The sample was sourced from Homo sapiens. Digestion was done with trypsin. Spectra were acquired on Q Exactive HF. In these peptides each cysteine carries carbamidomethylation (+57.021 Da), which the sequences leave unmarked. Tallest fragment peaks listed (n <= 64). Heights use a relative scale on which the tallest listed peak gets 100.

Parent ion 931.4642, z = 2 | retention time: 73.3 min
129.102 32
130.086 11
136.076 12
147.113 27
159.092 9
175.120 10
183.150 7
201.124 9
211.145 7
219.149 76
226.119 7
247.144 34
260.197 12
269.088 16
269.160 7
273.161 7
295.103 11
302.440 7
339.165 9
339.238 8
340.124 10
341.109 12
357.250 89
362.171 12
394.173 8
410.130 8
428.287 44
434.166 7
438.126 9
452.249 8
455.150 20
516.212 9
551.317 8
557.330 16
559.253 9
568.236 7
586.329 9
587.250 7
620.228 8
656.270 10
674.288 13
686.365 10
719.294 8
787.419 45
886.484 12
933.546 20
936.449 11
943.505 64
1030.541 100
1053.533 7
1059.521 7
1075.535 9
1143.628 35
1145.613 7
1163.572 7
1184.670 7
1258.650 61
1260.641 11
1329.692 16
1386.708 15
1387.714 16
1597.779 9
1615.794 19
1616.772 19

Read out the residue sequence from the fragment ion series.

Precursor m/z 931.4642, charge 2+, neutral mass 1860.914 Da.

The y series goes from the C-terminus, and its starting value is water plus a proton (19.018):
y1 147.113: +128.095 = K
y2 260.197: +113.084 = L/I
y3 357.250: +97.053 = P
y4 428.287: +71.037 = A
y5 557.330: +129.043 = E
y6 686.365: +129.035 = E
y7 787.419: +101.054 = T
y8 886.484: +99.065 = V
y9 943.505: +57.021 = G
y10 1030.541: +87.036 = S
y11 1143.628: +113.087 = L/I
y12 1258.650: +115.022 = D
y13 1329.692: +71.042 = A
y14 1386.708: +57.016 = G
y16 1615.794: +229.086 = possibly D + N (order not shown)
Going from the last y ion to the whole peptide (MH+): 246.13 = possibly F + V (order not shown)

b-ion series, N-terminus onward, starting at 1.007 (a proton):
b2 247.144: +246.137 = possibly F + V (order not shown)
b3 362.171: +115.027 = a mass that would fit D
b(n) 719.294: +357.123 = residues left unassigned

Joining the ladders at b 362.171 and y 1386.708: 114.05 = N

Together the steps give {246.137}{115.027}NGADLSGVTEEAPLK, with each open stretch written as its mass. Leu and Ile weigh the same, so both are written L.

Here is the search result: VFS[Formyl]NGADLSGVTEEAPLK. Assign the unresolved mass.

246.137 = VF (calculated 246.137)
115.027 = S[Formyl] (calculated 115.027)
Total: 1860.911 Da calculated, 1860.914 Da from the precursor.

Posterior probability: 0.90
Explained peaks: {"y1": 147.113, "y2": 260.197, "y3": 357.250, "y4": 428.287, "y5": 557.330, "y6": 686.365, "y7": 787.419, "y8": 886.484, "y9": 943.505, "y10": 1030.541, "y11": 1143.628, "y12": 1258.650, "y13": 1329.692, "y14": 1386.708, "y16": 1615.794, "b2": 247.144, "b3": 362.171, "b7": 719.294, "y1-H2O": 129.102, "y1-NH3": 130.086, "y3-H2O": 339.238, "y16-H2O": 1597.779, "b5-NH3": 516.212, "b6-NH3": 587.250, "a2": 219.149, "internal PL-CO": 183.150, "internal LS": 201.124, "internal PL": 211.145, "internal FS[Formyl]NG": 434.166, "y14 isotope": 1387.714}